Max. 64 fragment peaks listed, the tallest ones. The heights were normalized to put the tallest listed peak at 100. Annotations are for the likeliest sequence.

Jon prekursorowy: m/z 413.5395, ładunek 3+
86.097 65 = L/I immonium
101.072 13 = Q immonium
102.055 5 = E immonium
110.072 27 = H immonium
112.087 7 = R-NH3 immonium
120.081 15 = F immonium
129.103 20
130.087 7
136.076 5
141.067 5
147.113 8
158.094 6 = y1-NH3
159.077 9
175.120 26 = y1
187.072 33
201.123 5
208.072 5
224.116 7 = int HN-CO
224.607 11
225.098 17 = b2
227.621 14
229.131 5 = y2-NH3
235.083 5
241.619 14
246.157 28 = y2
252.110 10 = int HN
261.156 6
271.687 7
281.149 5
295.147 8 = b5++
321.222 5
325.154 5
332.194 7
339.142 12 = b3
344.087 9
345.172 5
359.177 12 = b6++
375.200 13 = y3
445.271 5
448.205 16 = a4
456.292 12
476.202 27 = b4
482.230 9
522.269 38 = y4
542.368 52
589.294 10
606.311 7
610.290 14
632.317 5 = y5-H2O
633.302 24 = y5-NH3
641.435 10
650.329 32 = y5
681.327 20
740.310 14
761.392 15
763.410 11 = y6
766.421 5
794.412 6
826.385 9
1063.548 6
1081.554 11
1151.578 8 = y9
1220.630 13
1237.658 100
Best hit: SHNHLQFEAR (prob. 99%)
Chemical formula: C53H79N19O16; Theoretical neutral mass: 1237.5952 Da; Precursor error: +1.2 ppm; Backbone bonds with an ion: 9 of 9; Source protein: HTH-type transcriptional regulator HdfR (hdfR, A0A7H8UBR0); Measured neutral mass: 1237.597 Da; Order taken from the database: none

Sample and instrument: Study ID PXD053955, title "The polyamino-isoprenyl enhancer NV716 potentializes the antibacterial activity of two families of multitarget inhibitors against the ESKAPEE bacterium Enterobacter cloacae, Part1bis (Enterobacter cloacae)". Organism: Enterobacter cloacae. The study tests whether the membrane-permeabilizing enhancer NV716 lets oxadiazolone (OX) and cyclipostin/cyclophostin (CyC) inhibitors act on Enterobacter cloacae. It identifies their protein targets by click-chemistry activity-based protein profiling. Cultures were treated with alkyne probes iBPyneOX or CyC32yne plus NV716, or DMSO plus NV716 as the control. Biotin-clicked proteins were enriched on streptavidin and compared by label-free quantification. Conditions of this sample: strain: ATCC 23355; material: cell lysate; extract: streptavidin enrichment of click-labelled proteins. The protease used was trypsin. Data were collected on Q Exactive Plus. Note that fragments of known charge are reported as if singly charged.